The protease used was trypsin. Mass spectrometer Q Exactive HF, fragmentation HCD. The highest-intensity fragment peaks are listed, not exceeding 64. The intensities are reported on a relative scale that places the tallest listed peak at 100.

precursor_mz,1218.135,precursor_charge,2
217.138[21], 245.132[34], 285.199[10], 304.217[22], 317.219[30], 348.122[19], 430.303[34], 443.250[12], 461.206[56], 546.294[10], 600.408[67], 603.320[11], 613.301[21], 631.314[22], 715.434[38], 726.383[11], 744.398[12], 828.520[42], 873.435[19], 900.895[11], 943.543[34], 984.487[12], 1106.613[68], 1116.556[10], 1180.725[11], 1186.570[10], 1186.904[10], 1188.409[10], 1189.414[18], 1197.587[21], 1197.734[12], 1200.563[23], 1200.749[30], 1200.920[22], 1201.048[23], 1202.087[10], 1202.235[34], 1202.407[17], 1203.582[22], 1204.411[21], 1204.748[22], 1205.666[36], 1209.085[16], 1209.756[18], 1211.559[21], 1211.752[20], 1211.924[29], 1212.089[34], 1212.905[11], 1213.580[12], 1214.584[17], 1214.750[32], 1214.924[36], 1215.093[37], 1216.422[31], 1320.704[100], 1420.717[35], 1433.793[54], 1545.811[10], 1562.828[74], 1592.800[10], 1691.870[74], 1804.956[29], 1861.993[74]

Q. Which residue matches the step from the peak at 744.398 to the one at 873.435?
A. The interval measures 129.037 and matches glutamate (E), residue mass 129.043.

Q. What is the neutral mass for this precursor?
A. Neutral mass: 2434.255 Da; formula: (m/z − 1.00728) × 2.

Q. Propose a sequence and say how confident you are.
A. {"LMTDLGLEEIDVYDIDGLLGLK": 0.99}

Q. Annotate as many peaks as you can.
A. 217.138 a2 | 245.132 b2 | 317.219 y3 | 348.122 int MTD | 430.303 y4 | 461.206 b4 | 600.408 y6 | 603.320 a6 | 613.301 b6-H2O | 631.314 b6 | 715.434 y7 | 726.383 b7-H2O | 744.398 b7 | 828.520 y8 | 873.435 b8 | 943.543 y9 | 1106.613 y10 | 1205.666 y11 | 1320.704 y12 | 1433.793 y13 | 1545.811 y14-NH3 | 1562.828 y14 | 1691.870 y15 | 1804.956 y16 | 1861.993 y17

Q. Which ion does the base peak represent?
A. m/z 1320.704 corresponds to y12, i.e. the last 12 residues (DVYDIDGLLGLK), charge 1+.

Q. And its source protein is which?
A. Polyphosphate kinase (ppk, Q55898), residues 295 to 316.

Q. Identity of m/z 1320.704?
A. The ion observed at m/z 1320.704 is y12. It represents the last 12 residues (DVYDIDGLLGLK), charge 1+.

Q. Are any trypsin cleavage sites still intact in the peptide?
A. No missed sites.